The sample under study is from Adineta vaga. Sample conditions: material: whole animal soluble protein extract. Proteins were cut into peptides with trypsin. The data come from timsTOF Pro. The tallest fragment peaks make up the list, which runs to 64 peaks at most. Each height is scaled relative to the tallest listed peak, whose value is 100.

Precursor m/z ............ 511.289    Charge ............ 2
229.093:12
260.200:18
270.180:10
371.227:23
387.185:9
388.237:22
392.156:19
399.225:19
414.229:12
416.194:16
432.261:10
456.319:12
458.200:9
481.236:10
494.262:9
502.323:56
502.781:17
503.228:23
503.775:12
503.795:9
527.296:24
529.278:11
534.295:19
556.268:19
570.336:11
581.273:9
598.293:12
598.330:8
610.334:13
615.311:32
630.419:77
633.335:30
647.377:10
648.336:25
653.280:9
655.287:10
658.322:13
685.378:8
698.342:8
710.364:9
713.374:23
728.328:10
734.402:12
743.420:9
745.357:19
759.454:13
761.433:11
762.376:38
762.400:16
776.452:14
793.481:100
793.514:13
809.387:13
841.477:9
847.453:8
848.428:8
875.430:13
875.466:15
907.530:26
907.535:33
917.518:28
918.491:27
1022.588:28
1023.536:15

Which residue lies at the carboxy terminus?
Lysine, i.e. K.

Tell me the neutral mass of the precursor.
Using (m/z − 1.00728) × 2, the mass is 1020.563 Da.

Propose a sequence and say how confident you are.
NNYKLEIK
Reliability: very strong
Competing matches: nothing close

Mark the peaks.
{"y2": 260.200, "y4": 502.323, "y5": 630.419, "y6": 793.481, "y7": 907.530, "b2": 229.093, "b3": 392.156, "b5": 633.335, "b6": 762.376, "b7": 875.466, "y3-H2O": 371.227, "y6-NH3": 776.452, "y6-H2O^2+": 388.237, "b4-NH3": 503.228, "b6-NH3": 745.357, "internal YKLE": 534.295}

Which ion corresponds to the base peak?
The ion y6 accounts for m/z 793.481: the last 6 residues (YKLEIK), charge 1+.

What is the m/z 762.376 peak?
The ion at m/z 762.376 is b6, corresponding to the first 6 residues (NNYKLE), charge 1+.

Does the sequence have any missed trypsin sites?
Missed sites: 1, after K4.

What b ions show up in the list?
b2, b3, b5, b6 and b7.